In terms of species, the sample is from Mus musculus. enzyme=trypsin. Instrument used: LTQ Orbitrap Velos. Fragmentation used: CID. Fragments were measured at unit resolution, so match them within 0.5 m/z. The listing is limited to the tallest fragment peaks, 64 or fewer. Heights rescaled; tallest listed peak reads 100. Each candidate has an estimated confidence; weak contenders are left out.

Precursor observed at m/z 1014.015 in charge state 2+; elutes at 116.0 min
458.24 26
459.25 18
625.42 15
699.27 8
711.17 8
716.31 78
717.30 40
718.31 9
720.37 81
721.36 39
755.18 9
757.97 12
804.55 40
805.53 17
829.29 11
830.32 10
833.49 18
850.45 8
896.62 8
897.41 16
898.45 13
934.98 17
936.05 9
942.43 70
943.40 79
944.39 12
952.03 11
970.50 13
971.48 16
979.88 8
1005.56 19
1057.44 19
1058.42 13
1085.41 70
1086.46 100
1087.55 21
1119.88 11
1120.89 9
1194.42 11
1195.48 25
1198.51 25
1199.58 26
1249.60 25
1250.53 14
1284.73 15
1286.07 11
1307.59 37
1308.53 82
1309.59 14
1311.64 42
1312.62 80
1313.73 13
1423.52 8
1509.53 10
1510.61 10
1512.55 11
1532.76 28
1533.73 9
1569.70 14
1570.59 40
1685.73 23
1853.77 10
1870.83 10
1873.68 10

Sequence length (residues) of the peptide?
Length: 14 residues.

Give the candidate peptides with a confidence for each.
[TMT6plex]-IDFDLHDLIPSC[Nethylmaleimide]ER (prob. 0.99)

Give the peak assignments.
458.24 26 b2
459.25 18 unknown
625.42 15 unknown
699.27 8 y5-NH3
711.17 8 unknown
716.31 78 y5
717.30 40 y5 iso1
718.31 9 unknown
720.37 81 b4
721.36 39 b4 iso1
755.18 9 unknown
757.97 12 unknown
804.55 40 unknown
805.53 17 unknown
829.29 11 y6
830.32 10 unknown
833.49 18 b5
850.45 8 unknown
896.62 8 unknown
897.41 16 unknown
898.45 13 unknown
934.98 17 unknown
936.05 9 unknown
942.43 70 y7
943.40 79 unknown
944.39 12 unknown
952.03 11 unknown
970.50 13 b6
971.48 16 unknown
979.88 8 unknown
1005.56 19 unknown
1057.44 19 y8
1058.42 13 y8 iso1
1085.41 70 b7
1086.46 100 unknown
1087.55 21 unknown
1119.88 11 unknown
1120.89 9 unknown
1194.42 11 y9
1195.48 25 unknown
1198.51 25 b8
1199.58 26 unknown
1249.60 25 unknown
1250.53 14 unknown
1284.73 15 unknown
1286.07 11 unknown
1307.59 37 y10
1308.53 82 unknown
1309.59 14 unknown
1311.64 42 b9
1312.62 80 unknown
1313.73 13 unknown
1423.52 8 unknown
1509.53 10 unknown
1510.61 10 unknown
1512.55 11 unknown
1532.76 28 unknown
1533.73 9 unknown
1569.70 14 y12
1570.59 40 unknown
1685.73 23 unknown
1853.77 10 unknown
1870.83 10 unknown
1873.68 10 unknown